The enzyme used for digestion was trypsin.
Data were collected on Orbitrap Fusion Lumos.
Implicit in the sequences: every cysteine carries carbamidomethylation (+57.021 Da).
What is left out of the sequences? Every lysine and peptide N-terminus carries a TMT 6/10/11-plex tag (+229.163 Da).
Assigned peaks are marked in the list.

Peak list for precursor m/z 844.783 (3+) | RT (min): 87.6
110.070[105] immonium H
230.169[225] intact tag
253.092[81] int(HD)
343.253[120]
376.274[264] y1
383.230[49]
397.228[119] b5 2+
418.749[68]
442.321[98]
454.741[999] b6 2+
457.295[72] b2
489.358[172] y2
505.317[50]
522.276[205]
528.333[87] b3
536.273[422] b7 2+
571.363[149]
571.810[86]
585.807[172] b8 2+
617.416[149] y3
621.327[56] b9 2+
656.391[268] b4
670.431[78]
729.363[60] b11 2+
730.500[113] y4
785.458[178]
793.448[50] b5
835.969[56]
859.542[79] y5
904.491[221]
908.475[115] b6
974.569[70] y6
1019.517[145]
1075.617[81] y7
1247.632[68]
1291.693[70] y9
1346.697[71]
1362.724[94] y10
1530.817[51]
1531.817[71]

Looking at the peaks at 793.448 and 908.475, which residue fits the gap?
The peaks are 115.027 apart, matching aspartate (D) with residue mass 115.027.

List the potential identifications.
VQAQHDYVATDTDELQLK - 99%

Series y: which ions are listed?
y1, y2, y3, y4, y5, y6, y7, y9 and y10.

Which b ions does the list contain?
b2, b3, b4, b5, b6, b7, b8, b9 and b11.

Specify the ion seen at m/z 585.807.
m/z 585.807 is b8 2+: the first 8 residues (VQAQHDYV), charge 2+.

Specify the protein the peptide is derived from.
Bridging integrator 1 (BIN1, A0ABI7YY02), residues 540 to 557.